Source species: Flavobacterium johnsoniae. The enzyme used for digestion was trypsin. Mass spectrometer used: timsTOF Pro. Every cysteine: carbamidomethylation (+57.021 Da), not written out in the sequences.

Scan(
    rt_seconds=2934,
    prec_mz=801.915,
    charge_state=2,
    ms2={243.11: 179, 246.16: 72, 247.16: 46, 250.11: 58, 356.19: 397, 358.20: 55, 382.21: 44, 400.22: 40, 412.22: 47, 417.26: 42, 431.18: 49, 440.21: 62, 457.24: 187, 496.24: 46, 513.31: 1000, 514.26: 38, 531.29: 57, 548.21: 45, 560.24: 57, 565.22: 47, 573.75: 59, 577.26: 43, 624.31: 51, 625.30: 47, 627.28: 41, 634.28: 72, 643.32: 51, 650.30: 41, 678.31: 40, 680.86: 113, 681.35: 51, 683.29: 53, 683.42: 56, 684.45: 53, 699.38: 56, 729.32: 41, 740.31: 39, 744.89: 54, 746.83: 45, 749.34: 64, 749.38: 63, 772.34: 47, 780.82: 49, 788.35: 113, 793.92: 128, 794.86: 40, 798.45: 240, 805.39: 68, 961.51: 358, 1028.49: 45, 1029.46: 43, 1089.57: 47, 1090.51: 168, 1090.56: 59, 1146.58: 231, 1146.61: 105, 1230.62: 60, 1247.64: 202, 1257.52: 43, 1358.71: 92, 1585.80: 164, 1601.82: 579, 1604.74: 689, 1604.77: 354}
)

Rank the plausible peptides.
NQLTGQYDAVPAVAR
How sure: very high, 99%
Other candidates: -

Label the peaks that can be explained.
246.16 -> y2, 513.31 -> y5, 683.42 -> y7, 798.45 -> y8, 961.51 -> y9, 1089.57 -> y10, 1146.58 -> y11, 1247.64 -> y12, 624.31 -> y12^2, 680.86 -> y13^2, 744.89 -> y14^2, 243.11 -> b2, 356.19 -> b3, 457.24 -> b4, 514.26 -> b5, 805.39 -> b7, 1090.51 -> b10, 1230.62 -> y12-NH3, 440.21 -> b4-NH3, 496.24 -> b5-H2O, 625.30 -> b6-NH3, 788.35 -> b7-NH3, 400.22 -> int QLTG